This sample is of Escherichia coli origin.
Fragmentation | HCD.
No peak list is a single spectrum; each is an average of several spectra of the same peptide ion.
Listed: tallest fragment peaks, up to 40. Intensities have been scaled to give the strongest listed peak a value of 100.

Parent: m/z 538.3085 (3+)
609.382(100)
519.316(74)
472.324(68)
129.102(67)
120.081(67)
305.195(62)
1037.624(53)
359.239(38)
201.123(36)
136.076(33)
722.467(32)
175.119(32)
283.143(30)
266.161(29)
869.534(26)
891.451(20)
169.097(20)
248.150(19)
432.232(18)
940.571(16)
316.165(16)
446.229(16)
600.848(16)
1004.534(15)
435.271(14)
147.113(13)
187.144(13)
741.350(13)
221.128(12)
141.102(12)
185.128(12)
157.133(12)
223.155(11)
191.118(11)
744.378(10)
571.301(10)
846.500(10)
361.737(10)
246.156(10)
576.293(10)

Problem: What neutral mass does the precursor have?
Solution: Using (m/z − 1.00728) × 3, the mass is 1611.904 Da.

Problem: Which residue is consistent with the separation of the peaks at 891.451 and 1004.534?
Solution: The peaks are 113.083 apart, matching leucine or isoleucine (L/I) with residue mass 113.084.

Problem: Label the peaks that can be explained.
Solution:
175.12,y1
246.16,y2
359.24,y3
472.32,y4
609.38,y5
305.20,y5 2+
722.47,y6
361.74,y6 2+
869.53,y7
435.27,y7 2+
940.57,y8
1037.62,y9
519.32,y9 2+
600.85,y10 2+
266.16,b2
576.29,b4
744.38,b6
891.45,b7
446.23,b7 2+
1004.53,b8
571.30,b9 2+
248.15,b2-H2O
141.10,int PA-CO
157.13,int LA-CO
169.10,int PA
185.13,int LA
316.17,int PAF
120.08,immonium F
136.08,immonium Y

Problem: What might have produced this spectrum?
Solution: HKFYPAFIHILAR
Est. probability: 99%
Other contenders: none found

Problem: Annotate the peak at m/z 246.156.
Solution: Peak at m/z 246.156, assigned y2: the last 2 residues (AR), charge 1+.

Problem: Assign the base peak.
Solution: m/z 609.382 = y5; the last 5 residues (HILAR), charge 1+.

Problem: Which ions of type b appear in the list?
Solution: b2, b4, b6, b7, b8 and b9.